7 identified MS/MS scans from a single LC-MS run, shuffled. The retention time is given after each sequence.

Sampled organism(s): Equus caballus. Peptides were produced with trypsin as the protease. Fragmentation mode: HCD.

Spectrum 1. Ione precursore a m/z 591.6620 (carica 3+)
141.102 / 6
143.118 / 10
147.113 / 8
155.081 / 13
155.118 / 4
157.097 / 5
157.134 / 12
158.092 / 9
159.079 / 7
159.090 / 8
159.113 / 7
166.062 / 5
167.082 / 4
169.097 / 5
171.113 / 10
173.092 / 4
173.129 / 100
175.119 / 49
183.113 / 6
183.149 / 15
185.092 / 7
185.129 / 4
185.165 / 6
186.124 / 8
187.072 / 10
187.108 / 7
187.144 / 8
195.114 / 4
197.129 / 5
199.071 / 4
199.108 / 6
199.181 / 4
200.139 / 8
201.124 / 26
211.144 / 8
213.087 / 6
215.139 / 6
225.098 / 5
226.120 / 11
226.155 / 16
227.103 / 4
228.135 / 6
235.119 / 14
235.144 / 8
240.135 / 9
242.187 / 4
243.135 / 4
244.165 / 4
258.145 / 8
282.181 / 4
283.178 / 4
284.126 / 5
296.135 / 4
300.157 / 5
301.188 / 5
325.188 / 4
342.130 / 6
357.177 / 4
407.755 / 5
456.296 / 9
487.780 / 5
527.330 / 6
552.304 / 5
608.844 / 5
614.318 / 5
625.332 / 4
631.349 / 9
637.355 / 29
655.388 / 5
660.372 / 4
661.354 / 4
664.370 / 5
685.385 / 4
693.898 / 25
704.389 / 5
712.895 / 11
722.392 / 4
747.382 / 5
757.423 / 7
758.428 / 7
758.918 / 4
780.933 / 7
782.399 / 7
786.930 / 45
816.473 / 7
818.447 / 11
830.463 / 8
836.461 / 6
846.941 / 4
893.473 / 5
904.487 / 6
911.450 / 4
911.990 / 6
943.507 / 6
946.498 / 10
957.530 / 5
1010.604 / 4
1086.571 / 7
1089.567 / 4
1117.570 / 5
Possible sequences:
1) SLGELGLERYQAPLAR, 0.99
Ion assignments:
mz,ion
175.119,y1
456.296,y4
527.330,y5
655.388,y6
818.447,y7
487.780,y8^2
552.304,y9^2
608.844,y10^2
637.355,y11^2
693.898,y12^2
786.930,y14^2
201.124,b2
258.145,b3
158.092,y1-17
957.530,y8-17
1086.571,y9-17
685.385,y12-17^2
183.113,b2-18
240.135,b3-18
173.129,a2
141.102,int AP-28
143.118,int LG-28
157.134,int LA-28
159.079,int GE-28
169.097,int AP
171.113,int LG
183.149,int PL-28
185.129,int LA
187.072,int GE
211.144,int PL
215.139,int EL-28
243.135,int EL
282.181,int APL
300.157,int LGE
357.177,int GELG
tR = 77.9 min

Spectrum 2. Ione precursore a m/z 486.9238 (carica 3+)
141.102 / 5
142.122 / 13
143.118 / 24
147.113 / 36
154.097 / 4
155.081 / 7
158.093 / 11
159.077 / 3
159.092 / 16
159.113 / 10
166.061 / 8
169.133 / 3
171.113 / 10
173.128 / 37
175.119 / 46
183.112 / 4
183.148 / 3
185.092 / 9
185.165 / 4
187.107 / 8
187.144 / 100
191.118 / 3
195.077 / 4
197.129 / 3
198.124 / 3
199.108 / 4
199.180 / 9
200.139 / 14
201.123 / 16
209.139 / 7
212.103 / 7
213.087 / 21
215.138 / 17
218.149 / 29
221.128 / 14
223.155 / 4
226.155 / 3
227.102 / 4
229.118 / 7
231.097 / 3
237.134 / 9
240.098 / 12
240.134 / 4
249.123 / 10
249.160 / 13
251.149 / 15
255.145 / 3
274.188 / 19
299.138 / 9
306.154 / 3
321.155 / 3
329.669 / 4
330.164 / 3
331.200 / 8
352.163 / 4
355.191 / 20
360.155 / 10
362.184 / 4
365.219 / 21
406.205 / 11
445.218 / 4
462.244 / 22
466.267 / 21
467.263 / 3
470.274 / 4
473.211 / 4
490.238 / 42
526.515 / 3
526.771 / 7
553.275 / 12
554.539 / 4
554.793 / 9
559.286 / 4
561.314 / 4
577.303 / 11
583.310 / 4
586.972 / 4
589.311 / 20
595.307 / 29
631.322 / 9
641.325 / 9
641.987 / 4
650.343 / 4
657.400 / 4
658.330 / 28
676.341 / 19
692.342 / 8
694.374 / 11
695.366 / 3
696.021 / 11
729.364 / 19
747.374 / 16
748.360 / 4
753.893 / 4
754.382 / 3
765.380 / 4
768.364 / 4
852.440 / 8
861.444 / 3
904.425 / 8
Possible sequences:
1) EQLHVSAVETFAK, 0.99
Ion assignments:
mz,ion
147.113,y1
218.149,y2
365.219,y3
183.112,y3^2
466.267,y4
595.307,y5
694.374,y6
852.440,y8
765.380,b7
200.139,y2-18
201.123,y2-17
577.303,y5-18
240.098,b2-18
490.238,b4-18
589.311,b5-18
676.341,b6-18
747.374,b7-18
748.360,b7-17
330.164,int VET
tR = 59.3 min

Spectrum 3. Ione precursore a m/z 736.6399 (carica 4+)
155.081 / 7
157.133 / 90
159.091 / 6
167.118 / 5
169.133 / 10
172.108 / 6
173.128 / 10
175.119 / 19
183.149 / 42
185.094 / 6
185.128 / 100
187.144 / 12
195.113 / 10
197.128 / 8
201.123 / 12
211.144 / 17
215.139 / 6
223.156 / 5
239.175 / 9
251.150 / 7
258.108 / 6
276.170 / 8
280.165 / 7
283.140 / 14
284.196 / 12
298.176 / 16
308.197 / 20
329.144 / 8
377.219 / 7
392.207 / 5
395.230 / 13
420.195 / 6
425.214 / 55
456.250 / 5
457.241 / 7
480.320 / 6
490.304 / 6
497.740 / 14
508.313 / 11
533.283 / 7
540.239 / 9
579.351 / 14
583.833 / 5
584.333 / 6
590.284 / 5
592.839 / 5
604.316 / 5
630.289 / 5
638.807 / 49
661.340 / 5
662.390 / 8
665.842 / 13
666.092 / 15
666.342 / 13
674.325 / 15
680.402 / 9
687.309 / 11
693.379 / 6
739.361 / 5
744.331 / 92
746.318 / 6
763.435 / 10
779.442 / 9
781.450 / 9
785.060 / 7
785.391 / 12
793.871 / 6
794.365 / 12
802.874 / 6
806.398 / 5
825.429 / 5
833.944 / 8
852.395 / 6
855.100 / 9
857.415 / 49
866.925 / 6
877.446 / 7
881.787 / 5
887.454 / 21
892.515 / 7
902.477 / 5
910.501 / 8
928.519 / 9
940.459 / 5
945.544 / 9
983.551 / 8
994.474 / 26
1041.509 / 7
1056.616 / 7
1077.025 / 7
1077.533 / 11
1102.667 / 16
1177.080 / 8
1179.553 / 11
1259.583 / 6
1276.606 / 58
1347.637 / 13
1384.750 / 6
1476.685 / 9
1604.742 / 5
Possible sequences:
1) ALVPPISLATTFKQEAPGQHLGFDYSR, 0.99
Ion assignments:
mz,ion
175.119,y1
425.214,y3
540.239,y4
687.309,y5
744.331,y6
857.415,y7
994.474,y8
497.740,y8^2
1179.553,y10
590.284,y10^2
1276.606,y11
638.807,y11^2
1347.637,y12
674.325,y12^2
1476.685,y13
1604.742,y14
802.874,y14^2
866.925,y15^2
940.459,y16^2
1041.509,y18^2
1077.025,y19^2
1177.080,y21^2
785.060,y21^3
855.100,y23^3
887.454,y24^3
665.842,y24^4
185.128,b2
284.196,b3
1259.583,y11-17
630.289,y11-17^2
793.871,y14-18^2
794.365,y14-17^2
167.118,b2-18
157.133,a2
155.081,int PG
169.133,int VP-28
173.128,int IS-28
183.149,int PI-28
195.113,int PP
197.128,int VP
201.123,int IS
211.144,int PI
223.156,int HL-28
251.150,int HL
258.108,int QE
276.170,int FK
280.165,int PIS-18
283.140,int PGQ
298.176,int PIS
308.197,int PPI
329.144,int QEA
377.219,int TFK
395.230,int PPIS
457.241,int KQEA
508.313,int PPISL
533.283,int PGQHL
579.351,int PPISLA
666.092,y24^4 M+1
666.342,y24^4 M+2
785.391,y21^3 M+1
1077.533,y19^2 M+1
tR = 99.8 min

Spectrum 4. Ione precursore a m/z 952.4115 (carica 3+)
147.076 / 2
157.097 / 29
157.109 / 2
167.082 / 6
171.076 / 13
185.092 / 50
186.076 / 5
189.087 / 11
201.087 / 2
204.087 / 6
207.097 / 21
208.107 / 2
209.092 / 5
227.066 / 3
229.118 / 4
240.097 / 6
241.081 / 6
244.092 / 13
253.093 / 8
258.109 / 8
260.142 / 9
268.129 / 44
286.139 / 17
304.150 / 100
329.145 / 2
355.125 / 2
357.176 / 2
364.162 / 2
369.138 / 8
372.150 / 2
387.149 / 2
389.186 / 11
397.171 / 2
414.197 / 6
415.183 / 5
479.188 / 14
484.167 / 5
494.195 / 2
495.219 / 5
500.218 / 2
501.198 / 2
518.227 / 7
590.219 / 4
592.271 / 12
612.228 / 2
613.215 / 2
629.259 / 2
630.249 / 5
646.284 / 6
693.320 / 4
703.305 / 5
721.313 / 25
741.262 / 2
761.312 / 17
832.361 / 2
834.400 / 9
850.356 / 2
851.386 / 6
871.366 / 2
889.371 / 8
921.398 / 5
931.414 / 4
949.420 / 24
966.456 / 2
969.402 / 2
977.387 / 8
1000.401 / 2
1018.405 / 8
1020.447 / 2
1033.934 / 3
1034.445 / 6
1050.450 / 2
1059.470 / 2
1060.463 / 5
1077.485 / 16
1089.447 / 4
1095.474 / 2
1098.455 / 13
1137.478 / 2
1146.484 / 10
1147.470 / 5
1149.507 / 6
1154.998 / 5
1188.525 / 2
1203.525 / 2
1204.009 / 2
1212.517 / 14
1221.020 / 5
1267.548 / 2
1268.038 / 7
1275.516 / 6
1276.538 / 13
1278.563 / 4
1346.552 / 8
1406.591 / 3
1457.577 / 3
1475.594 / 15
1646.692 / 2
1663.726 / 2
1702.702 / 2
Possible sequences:
1) MKEEQDQEQEAEPEHDLELDQPST, 0.99
Ion assignments:
mz,ion
207.097,y2
304.150,y3
260.142,b2
389.186,b3
518.227,b4
646.284,b5
761.312,b6
889.371,b7
1018.405,b8
1275.516,b10
1346.552,b11
1475.594,b12
977.387,b16^2
1033.934,b17^2
1098.455,b18^2
1154.998,b19^2
1212.517,b20^2
1276.538,b21^2
189.087,y2-18
286.139,y3-18
414.197,y4-18
415.183,y4-17
500.218,b4-18
501.198,b4-17
629.259,b5-17
372.150,b6-18^2
871.366,b7-18
1000.401,b8-18
1457.577,b12-18
1089.447,b18-18^2
157.097,int PS-28
167.082,int PS-18
185.092,int PS
201.087,int EA
229.118,int DL
240.097,int EQ-18
244.092,int QD
253.093,int HD
258.109,int EQ
329.145,int QEA
357.176,int LDQ
364.162,int PEH
369.138,int EEQ-18
387.149,int EEQ
479.188,int PEHD
495.219,int EHDL
592.271,int PEHDL
721.313,int PEHDLE
tR = 60.1 min

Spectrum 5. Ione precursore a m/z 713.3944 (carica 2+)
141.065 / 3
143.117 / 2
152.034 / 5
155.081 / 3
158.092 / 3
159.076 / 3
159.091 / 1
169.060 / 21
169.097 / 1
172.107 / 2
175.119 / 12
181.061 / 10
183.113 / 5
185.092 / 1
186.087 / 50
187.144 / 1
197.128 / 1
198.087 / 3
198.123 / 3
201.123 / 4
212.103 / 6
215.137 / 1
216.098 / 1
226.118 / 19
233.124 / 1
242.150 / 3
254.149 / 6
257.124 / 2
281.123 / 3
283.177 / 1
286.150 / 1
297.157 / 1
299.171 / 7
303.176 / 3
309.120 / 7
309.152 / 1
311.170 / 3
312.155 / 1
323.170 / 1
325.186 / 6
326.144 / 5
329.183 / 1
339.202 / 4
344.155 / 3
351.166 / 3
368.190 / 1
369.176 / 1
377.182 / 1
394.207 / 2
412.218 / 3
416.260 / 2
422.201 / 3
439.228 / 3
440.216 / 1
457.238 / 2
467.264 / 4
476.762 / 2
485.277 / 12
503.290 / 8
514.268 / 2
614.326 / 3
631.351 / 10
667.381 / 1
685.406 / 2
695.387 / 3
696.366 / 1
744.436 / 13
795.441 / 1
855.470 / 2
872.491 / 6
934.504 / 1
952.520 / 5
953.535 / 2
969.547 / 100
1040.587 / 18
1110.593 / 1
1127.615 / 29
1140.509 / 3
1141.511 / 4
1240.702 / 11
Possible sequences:
1) GQLSAPQLQSLQR, 0.99
Ion assignments:
mz,ion
175.119,y1
303.176,y2
416.260,y3
503.290,y4
631.351,y5
744.436,y6
872.491,y7
969.547,y8
485.277,y8^2
1040.587,y9
1127.615,y10
1240.702,y11
186.087,b2
299.171,b3
457.238,b5
795.441,b8
286.150,y2-17
614.326,y5-17
855.470,y7-17
952.520,y8-17
476.762,y8-17^2
1110.593,y10-17
169.060,b2-17
368.190,b4-18
369.176,b4-17
439.228,b5-18
440.216,b5-17
158.092,a2
141.065,int SA-18
159.076,int SA
169.097,int AP
183.113,int LS-18
198.087,int QS-18
198.123,int PQ-28
201.123,int LS
216.098,int QS
226.118,int PQ
242.150,int QL
297.157,int APQ
311.170,int QLS-18
329.183,int QLS
339.202,int PQL
467.264,int PQLQ
667.381,int PQLQSL
tR = 63.4 min

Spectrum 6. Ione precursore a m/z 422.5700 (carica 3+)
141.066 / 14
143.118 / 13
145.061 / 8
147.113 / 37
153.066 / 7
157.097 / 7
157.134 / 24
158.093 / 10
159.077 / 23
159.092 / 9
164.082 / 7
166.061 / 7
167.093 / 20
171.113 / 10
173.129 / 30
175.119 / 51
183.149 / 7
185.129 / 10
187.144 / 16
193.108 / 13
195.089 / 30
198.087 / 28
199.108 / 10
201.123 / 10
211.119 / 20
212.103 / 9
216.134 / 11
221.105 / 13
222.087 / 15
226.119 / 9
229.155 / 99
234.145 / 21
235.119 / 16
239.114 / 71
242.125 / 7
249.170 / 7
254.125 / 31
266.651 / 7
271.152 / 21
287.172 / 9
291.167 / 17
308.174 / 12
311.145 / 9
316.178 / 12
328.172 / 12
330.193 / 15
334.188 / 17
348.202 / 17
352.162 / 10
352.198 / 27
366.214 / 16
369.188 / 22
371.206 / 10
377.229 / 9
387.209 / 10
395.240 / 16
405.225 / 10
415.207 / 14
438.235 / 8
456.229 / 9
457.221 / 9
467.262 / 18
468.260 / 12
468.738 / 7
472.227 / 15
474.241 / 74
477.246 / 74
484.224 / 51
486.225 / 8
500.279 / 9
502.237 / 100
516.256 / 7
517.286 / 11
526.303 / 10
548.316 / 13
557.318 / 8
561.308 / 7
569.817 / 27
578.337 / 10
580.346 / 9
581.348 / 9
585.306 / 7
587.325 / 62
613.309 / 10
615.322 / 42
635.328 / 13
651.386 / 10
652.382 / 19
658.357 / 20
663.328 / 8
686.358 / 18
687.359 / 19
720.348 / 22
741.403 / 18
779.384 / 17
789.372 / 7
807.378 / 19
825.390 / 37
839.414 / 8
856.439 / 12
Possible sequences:
1) NRGSSLALTHPL, 0.99
Ion assignments:
mz,ion
229.155,y2
366.214,y3
467.262,y4
580.346,y5
651.386,y6
271.152,b2
328.172,b3
415.207,b4
502.237,b5
615.322,b6
686.358,b7
348.202,y3-18
254.125,b2-17
311.145,b3-17
484.224,b5-18
387.209,a4
474.241,a5
587.325,a6
334.188,int LTH-18
352.198,int LTH
tR = 51.9 min

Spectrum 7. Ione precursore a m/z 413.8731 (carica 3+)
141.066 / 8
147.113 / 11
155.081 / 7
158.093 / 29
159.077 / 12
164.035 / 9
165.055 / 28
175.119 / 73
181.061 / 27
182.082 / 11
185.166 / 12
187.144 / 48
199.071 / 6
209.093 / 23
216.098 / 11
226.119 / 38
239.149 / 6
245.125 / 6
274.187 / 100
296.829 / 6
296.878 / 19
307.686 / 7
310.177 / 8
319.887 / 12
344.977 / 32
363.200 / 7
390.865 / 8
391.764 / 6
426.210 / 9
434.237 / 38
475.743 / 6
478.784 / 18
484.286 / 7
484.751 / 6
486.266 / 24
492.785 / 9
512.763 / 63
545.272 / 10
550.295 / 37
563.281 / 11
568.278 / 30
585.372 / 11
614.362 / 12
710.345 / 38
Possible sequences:
1) SQGTRFEATSR, 0.99
Ion assignments:
mz,ion
175.119,y1
363.200,y3
434.237,y4
563.281,y5
710.345,y6
512.763,y9^2
216.098,b2
158.093,y1-17
545.272,y5-18
475.743,y8-17^2
568.278,y10-17^2
199.071,b2-17
245.125,a3
tR = 24.8 min